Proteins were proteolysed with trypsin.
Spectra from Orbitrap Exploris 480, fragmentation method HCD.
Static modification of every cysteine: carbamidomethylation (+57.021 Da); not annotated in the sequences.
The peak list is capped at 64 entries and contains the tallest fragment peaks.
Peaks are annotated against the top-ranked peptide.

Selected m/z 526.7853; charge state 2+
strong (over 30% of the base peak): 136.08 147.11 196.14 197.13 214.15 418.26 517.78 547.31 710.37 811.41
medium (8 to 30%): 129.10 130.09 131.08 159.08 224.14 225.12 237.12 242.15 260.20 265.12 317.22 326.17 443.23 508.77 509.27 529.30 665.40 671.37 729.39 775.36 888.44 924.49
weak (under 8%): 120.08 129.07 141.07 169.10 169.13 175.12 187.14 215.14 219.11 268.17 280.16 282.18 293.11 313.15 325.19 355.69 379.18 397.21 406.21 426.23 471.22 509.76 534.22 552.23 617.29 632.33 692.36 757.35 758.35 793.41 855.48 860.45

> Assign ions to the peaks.
129.10,y1-H2O
130.09,y1-NH3
131.08,internal TG-CO
136.08,imm Y
141.07,internal TG-H2O
147.11,y1
159.08,internal TG
187.14,internal LT-CO
197.13,internal LT-H2O
214.15,a2
215.14,internal LT
224.14,b2-H2O
225.12,b2-NH3
237.12,internal TY-CO
242.15,b2
260.20,y2
265.12,internal TY
293.11,internal YE
317.22,y3
325.19,b3-H2O
326.17,b3-NH3
355.69,y6++
397.21,y7-H2O++
406.21,y7++
418.26,y4
517.78,p-H2O++
529.30,y5-H2O
547.31,y5
617.29,b5-H2O
692.36,y6-H2O
710.37,y6
775.36,b7-H2O
793.41,y7-H2O
811.41,y7
888.44,b8-H2O
924.49,y8

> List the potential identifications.
QLTYETGLK
Confidence: 99%
Runners-up: none close

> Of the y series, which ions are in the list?
y1, y2, y3, y4, y5, y6, y7 and y8.

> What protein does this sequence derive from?
ATP-dependent RNA helicase glh-4 (glh-4, O76743), residues 836 to 844.